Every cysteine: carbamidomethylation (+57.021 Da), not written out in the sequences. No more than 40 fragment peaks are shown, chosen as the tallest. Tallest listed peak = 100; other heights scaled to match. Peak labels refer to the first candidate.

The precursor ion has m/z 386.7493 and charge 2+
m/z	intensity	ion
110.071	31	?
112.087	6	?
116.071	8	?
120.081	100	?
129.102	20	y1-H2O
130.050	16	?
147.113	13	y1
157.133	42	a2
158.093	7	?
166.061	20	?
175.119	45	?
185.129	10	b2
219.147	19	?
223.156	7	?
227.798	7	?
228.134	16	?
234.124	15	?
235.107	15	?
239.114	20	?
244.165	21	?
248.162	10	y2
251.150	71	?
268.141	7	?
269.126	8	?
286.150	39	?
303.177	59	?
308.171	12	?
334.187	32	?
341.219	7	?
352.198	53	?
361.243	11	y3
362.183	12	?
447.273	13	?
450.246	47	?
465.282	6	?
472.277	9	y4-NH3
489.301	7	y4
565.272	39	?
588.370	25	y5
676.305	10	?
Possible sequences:
#1 ALVQLTK, strong, 90%
Molecular formula: C35H65N9O10
Theoretical neutral mass: 771.4854 Da
Error: -1.8 ppm
From protein: Gem (Nuclear organelle) associated protein 4 (Gemin4, Q6P6L6)
Protein positions: 30-36
Measured neutral mass: 771.484 Da
Probably mixed in: IHTLEDFQR, 3+, precursor 386.87. Ions: 175.119 y1, 251.150 b2, 303.177 y2, 352.198 b3, 450.246 y3, 465.282 b4, 565.272 y4

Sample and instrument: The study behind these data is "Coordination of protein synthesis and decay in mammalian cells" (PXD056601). The sample analysed here came from Mus musculus. Proteins were subjected to digestion with trypsin. The spectra come from Orbitrap Exploris 480, and fragmentation was by HCD.